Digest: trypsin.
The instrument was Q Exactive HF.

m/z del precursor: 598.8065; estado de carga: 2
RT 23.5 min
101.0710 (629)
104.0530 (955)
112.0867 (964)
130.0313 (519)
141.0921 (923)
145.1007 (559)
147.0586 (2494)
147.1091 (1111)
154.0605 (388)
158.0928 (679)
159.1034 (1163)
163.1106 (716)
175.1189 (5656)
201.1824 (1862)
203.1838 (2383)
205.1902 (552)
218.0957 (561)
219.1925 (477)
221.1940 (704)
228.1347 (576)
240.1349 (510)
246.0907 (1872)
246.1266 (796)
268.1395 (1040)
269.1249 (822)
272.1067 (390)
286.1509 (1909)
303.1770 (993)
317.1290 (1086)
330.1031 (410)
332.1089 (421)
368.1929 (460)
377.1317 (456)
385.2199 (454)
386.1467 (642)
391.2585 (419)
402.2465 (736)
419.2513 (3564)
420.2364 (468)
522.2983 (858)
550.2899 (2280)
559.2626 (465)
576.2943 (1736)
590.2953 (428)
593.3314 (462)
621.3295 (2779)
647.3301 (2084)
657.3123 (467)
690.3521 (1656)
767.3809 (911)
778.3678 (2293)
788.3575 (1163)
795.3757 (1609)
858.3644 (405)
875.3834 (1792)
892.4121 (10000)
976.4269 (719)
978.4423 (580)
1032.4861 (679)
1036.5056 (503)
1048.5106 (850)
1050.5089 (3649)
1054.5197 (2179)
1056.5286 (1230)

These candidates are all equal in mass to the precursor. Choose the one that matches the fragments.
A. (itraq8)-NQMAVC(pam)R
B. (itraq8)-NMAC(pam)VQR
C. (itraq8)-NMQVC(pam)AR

B

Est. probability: 90%
Ion assignments:
immonium Q	101.0710
immonium M	104.0530
immonium R-NH3	112.0867
y1-NH3	158.0928
y1	175.1189
y2-NH3	286.1509
y2	303.1770
int MAC(pam)	377.1317
y3-NH3	385.2199
a1	391.2585
y3	402.2465
b1	419.2513
a2	522.2983
b2	550.2899
y4-NH3	559.2626
y4	576.2943
prec-NH3++	590.2953
a3	593.3314
b3	621.3295
y5	647.3301
a4	767.3809
y6	778.3678
b4	795.3757